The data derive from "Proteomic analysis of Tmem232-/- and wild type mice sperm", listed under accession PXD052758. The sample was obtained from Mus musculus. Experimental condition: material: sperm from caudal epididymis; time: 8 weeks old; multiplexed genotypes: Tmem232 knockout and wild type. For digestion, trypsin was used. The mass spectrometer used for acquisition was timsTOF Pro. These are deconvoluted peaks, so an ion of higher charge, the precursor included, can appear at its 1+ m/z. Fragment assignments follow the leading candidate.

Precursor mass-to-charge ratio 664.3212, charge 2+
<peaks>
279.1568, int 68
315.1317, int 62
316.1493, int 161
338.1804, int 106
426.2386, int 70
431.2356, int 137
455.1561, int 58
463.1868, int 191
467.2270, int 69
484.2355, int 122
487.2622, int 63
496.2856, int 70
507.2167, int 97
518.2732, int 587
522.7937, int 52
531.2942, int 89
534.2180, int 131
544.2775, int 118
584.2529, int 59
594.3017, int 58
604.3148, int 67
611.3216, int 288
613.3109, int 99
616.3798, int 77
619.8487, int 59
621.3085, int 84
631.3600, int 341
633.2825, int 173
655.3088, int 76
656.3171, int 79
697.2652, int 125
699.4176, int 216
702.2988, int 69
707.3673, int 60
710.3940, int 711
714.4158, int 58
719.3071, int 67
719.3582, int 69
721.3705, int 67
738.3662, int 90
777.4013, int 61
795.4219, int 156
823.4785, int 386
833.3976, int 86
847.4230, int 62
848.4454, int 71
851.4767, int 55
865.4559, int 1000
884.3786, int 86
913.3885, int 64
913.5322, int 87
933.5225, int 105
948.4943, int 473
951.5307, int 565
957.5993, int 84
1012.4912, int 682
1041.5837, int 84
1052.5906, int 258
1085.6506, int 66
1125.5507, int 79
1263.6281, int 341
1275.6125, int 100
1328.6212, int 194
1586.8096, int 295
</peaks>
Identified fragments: 865.4559 = y7; 1012.4912 = y8; 518.2732 = y4; 948.4943 = y8-64; 631.3600 = y5; 463.1868 = b4; 316.1493 = b3; 431.2356 = y3; 534.2180 = b5; 338.1804 = LSH internal; 833.3976 = b8-64; 655.3088 = p-18^2+; 848.4454 = y7-17; 777.4013 = y6-17
ID: SDIM[+15.9949]AYLSHFK, probability 99%
Molecular formula: C60H90N14O18S; Theoretical neutral mass: 1326.6278 Da; Mass error: +0.0 ppm; Bonds covered: 6 of 10; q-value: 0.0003; Protein match: Epididymal secretory glutathione peroxidase (Gpx5, P21765); Taxon: Mus musculus; Measured neutral mass: 1326.628 Da